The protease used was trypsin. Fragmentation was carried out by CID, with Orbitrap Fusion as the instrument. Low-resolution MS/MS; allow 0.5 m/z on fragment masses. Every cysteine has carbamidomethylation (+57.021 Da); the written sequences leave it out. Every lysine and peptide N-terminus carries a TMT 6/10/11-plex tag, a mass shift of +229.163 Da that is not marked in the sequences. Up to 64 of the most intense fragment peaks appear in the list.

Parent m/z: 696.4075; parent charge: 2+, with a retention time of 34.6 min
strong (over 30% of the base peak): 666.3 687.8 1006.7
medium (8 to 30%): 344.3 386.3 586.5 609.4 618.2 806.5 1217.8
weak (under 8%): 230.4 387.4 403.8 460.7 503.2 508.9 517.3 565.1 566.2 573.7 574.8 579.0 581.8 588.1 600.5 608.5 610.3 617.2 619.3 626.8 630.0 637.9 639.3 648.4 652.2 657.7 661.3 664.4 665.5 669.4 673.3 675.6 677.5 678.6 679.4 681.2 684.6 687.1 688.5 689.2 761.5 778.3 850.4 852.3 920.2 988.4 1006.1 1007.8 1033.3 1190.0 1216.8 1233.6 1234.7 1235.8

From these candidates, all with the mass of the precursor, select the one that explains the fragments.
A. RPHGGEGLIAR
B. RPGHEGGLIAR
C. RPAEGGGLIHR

Best fit: B
Matched fragment ions of the b and y series: 10 for A, 14 for B and 5 for C.

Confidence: high, 99%
Assignments:
| m/z | ion |
|---|---|
| 386.3 | b_1 |
| 387.4 | b_1 iso1 |
| 586.5 | y_6 |
| 609.4 | b_10++ |
| 677.5 | b_4 |
| 687.8 | precursor-H2O++ |
| 806.5 | b_5 |
| 1006.7 | y_10 |
| 1007.8 | y_10 iso1 |
| 1217.8 | b_10 |